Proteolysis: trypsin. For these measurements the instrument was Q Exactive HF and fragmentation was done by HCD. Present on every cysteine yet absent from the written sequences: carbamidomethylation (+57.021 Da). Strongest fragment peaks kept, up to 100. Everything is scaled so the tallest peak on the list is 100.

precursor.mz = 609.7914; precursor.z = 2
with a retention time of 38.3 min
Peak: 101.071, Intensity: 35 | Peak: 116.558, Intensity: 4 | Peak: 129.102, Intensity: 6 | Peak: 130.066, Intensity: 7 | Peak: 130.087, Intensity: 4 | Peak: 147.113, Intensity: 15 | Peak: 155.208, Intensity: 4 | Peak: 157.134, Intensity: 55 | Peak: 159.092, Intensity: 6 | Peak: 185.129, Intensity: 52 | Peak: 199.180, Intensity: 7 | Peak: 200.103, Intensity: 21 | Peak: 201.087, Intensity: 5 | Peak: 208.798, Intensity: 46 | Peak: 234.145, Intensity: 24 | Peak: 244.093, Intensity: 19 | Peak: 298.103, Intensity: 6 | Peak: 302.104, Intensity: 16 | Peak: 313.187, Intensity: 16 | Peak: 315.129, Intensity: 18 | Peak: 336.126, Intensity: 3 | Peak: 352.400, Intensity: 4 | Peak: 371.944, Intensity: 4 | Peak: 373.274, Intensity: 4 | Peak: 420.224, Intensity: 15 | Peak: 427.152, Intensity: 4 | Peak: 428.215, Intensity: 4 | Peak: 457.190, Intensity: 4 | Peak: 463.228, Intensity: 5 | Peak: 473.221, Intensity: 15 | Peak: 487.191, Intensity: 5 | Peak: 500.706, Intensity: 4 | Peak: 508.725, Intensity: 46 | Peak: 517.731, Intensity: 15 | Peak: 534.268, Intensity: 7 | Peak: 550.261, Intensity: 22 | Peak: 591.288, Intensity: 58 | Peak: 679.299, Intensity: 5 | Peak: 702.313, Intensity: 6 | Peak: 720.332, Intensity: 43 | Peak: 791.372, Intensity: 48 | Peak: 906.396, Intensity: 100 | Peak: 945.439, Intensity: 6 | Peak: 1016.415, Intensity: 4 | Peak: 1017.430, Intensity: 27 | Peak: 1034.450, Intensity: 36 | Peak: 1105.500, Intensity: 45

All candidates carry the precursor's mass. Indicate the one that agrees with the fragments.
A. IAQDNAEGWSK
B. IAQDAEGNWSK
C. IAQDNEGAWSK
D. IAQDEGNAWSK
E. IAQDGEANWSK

The answer is B.

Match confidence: confident, 99%
Peak assignments: {"y1": 147.113, "y2": 234.145, "y3": 420.224, "y4": 534.268, "y5": 591.288, "y6": 720.332, "y7": 791.372, "y8": 906.396, "y9": 1034.450, "y9++": 517.731, "y10": 1105.500, "b2": 185.129, "b3": 313.187, "b4": 428.215, "y1-H2O": 129.102, "y1-NH3": 130.087, "y9-NH3": 1017.430, "y9-H2O++": 508.725, "a2": 157.134, "internal AQ": 200.103, "internal AE": 201.087, "internal QD": 244.093, "internal AQD": 315.129, "internal EGNW": 487.191, "immonium Q": 101.071, "immonium W": 159.092}